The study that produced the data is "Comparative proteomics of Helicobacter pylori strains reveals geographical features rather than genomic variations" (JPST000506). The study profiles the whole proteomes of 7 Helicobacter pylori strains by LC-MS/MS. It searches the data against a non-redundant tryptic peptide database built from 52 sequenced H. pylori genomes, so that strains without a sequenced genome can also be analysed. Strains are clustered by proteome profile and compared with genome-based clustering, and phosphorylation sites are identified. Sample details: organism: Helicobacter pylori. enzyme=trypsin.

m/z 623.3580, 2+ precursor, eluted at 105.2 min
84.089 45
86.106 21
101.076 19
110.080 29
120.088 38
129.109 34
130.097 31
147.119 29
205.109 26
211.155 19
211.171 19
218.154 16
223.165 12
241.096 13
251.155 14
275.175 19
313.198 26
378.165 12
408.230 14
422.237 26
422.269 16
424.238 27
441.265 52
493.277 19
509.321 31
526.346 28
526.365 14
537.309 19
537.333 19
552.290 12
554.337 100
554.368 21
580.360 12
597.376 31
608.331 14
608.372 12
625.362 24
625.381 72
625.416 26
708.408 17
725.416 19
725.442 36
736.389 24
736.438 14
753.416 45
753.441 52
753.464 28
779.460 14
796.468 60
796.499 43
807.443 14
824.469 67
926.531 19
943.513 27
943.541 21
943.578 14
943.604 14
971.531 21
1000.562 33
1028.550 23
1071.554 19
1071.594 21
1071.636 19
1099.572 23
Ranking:
1. RVANLAQAFGAK (confidence 0.99)
Molecular formula: C55H92N18O15
Mass error: +2.0 ppm
Matched intensity: 35%
Bonds covered: 7 of 11
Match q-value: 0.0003
Observed mass: 1244.701 Da
Residues the ladder does not order: R1-N4, A11-K12
Explained peaks: 275.175: y(3), 313.198: b(6)^2, 422.237: y(4), 424.238: b(4)-NH3, 441.265: b(4), 493.277: y(5), 526.346: a(5), 537.309: b(5)-NH3, 554.337: b(5), 625.381: b(6), 725.442: a(7), 753.441: b(7), 807.443: b(8)-NH3, 824.469: b(8), 971.531: b(9), 1028.550: b(10)